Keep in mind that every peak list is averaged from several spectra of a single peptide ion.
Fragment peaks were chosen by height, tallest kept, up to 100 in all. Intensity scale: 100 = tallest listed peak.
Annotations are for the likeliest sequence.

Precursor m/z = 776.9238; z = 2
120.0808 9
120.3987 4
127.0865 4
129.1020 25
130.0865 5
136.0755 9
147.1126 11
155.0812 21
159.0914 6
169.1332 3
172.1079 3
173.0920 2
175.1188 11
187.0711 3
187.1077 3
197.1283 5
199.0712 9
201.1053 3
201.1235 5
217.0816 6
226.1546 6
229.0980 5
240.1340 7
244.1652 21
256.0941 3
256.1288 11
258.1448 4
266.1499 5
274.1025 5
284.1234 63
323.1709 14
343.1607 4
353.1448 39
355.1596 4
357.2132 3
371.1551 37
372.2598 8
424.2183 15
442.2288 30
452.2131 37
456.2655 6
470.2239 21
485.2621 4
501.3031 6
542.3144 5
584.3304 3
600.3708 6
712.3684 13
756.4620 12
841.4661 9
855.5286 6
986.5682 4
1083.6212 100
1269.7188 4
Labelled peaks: 147.1126 y1, 244.1652 y2, 372.2598 y3, 501.3031 y4, 600.3708 y5, 756.4620 y7, 855.5286 y8, 986.5682 y9, 1083.6212 y10, 542.3144 y10^2, 1269.7188 y12, 155.0812 b2, 284.1234 b3, 371.1551 b4, 470.2239 b5, 129.1020 y1-H2O, 130.0865 y1-NH3, 226.1546 y2-H2O, 353.1448 b4-H2O, 452.2131 b5-H2O, 127.0865 a2, 256.1288 a3, 343.1607 a4, 442.2288 a5, 169.1332 internal-VP-CO, 187.0711 internal-GE, 187.1077 internal-SV, 197.1283 internal-VP, 199.0712 internal-ES-H2O, 201.1053 internal-PM-CO, 217.0816 internal-ES, 229.0980 internal-PM, 240.1340 internal-EK-H2O, 256.0941 internal-GES-H2O, 258.1448 internal-EK, 274.1025 internal-GES, 357.2132 internal-VEK
Likeliest peptide: PGESVPMVGVVEKPK
Match confidence: very high
Modifications: none; Chemical formula: C69H117N17O21S; Monoisotopic mass: 1551.8331 Da; Share of listed intensity explained: 82%; Bonds covered: 12 of 14; From protein: UTP--glucose-1-phosphate uridylyltransferase (galU, P0AEP3); Taxon: Escherichia coli; Residues whose order the peaks leave open: P1-G2, G9-V10

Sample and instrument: The sample was prepared from Escherichia coli. Dissociation method: HCD.